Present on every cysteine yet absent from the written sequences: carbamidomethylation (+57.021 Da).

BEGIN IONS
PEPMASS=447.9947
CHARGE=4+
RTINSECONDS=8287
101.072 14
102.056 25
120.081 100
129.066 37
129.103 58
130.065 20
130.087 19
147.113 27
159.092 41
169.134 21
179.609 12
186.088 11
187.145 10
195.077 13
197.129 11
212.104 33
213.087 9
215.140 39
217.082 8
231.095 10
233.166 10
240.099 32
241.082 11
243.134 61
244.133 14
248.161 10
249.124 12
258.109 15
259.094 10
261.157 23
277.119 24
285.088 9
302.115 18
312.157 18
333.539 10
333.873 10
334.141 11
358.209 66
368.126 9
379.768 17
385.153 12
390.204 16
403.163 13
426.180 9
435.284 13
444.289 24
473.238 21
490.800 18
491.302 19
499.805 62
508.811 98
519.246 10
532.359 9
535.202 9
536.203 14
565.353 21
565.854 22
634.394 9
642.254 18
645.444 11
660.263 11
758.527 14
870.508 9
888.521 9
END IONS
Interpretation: EQWDTIEELIRKTK
ID confidence: near certain
PTMs: none
Elemental formula: C79H129N21O26
Monoisotopic mass: 1787.9418 Da
Error: +4.4 ppm
Intensity explained: 44%
Protein match: 2,4-dienoyl-CoA reductase [(3E)-enoyl-CoA-producing], mitochondrial (DECR1, Q16698)
Order not shown by the fragments: E1-Q2, W3-T5, R11-K12
Fragment matches: {"508.811": "y8²⁺", "499.805": "y8-H2O²⁺", "129.103": "y1-H2O", "159.092": "imm(W)", "240.099": "b2-H2O", "147.113": "y1", "102.056": "a1", "444.289": "y7²⁺", "565.854": "y9²⁺ isotope", "565.353": "y9²⁺", "130.087": "y1-NH3", "642.254": "b5-H2O", "379.768": "y6²⁺", "258.109": "b2", "758.527": "y6", "101.072": "imm(Q)", "403.163": "int WDT", "435.284": "y7-H2O²⁺", "385.153": "int WDT-H2O", "241.082": "b2-NH3", "645.444": "y5", "660.263": "b5", "248.161": "y2", "426.180": "b3-H2O", "532.359": "y4"}

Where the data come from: Source organism: Homo sapiens. Sample conditions: method: Q Exactive, LC-MS/MS. The peptides result from digestion with trypsin. Peptide fragmentation: HCD.